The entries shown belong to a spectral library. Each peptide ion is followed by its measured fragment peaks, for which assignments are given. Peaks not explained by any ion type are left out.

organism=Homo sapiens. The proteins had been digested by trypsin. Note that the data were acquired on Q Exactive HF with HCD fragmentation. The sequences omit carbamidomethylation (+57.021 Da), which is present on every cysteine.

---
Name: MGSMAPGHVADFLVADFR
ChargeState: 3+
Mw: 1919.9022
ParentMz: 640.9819
peakList:
  - [175.1200, 21, "y1"]
  - [189.0704, 18, "b2"]
  - [258.0901, 17, "b3-H2O"]
  - [276.1023, 30, "b3"]
  - [292.1418, 17, "int. PGH"]
  - [322.1899, 100, "y2"]
  - [391.2100, 13, "int. PGHV"]
  - [462.2466, 14, "int. PGHVA"]
  - [508.2576, 25, "y4"]
  - [577.2770, 16, "int. PGHVAD"]
  - [607.3253, 35, "y5"]
  - [645.3415, 13, "y11++"]
  - [720.3943, 15, "y6"]
  - [722.3793, 27, "y13++"]
  - [800.3794, 15, "b16++"]
  - [867.4666, 21, "y7"]
  - [895.4492, 12, "y17++"]
  - [982.5247, 17, "y8"]
  - [1053.5490, 55, "y9"]
  - [1152.6062, 24, "y10"]
Assignment confidence: 99%